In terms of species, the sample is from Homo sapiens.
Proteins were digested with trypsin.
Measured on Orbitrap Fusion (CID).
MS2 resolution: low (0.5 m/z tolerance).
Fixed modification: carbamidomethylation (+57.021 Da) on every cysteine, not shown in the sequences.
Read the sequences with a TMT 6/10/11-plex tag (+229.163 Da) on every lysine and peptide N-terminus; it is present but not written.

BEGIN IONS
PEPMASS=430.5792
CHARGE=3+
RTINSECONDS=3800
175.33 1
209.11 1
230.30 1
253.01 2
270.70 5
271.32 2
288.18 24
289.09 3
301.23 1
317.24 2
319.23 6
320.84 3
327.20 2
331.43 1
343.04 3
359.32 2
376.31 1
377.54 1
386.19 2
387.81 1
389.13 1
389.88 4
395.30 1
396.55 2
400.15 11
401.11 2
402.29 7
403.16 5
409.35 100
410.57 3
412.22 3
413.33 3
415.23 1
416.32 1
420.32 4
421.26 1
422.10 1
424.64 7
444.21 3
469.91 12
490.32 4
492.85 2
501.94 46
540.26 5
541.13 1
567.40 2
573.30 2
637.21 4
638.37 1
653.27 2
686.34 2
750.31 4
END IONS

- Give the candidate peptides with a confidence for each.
  FIM(+15.99)LHDIR
How sure: 99%

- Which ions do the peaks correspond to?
  y4²⁺ = 270.70 | y2 = 288.18 | b5²⁺ = 444.21 | b2 = 490.32 | b6²⁺ = 501.94 | y4 = 540.26 | y4 isotope = 541.13 | b3 = 637.21 | b3 isotope = 638.37 | y5 = 653.27 | b4 = 750.31

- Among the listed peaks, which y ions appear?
  y2, y4 and y5.

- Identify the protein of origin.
  Trafficking protein particle complex subunit 2 (TRAPPC2, P0DI81), residues 83 to 90.

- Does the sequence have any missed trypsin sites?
  None present.